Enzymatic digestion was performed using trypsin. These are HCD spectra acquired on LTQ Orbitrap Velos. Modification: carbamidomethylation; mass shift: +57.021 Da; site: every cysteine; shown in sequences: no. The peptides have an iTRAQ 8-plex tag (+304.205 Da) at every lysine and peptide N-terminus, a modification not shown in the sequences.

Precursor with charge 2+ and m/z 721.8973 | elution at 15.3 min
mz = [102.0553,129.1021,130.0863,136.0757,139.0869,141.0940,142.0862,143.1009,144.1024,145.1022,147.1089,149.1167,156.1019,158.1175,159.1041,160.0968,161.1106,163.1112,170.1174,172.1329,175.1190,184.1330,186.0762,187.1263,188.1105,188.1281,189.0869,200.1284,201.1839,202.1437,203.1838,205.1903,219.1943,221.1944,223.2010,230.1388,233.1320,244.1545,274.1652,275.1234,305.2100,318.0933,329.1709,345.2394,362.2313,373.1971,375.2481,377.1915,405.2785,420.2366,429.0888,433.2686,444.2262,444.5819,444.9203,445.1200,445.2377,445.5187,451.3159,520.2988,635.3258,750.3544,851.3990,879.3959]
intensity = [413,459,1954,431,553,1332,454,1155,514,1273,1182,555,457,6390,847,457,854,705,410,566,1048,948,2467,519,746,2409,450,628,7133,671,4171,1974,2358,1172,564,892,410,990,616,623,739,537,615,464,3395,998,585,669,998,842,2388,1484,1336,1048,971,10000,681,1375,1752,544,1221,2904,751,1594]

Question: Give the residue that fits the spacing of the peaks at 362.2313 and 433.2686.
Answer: A difference of 71.0373 is observed; it matches alanine (A), residue mass 71.0371.

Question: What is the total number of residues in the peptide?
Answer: 8 residues.

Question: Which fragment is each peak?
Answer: {"y1": 451.32, "b1": 362.23, "b2": 433.27, "b3": 520.30, "b4": 635.33, "b5": 750.35, "b6": 879.40, "a2": 405.28, "a6": 851.40, "immonium E": 102.06, "cleaved tag": 305.21}

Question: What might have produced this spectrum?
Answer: GASDDEIK
Confidence: very strong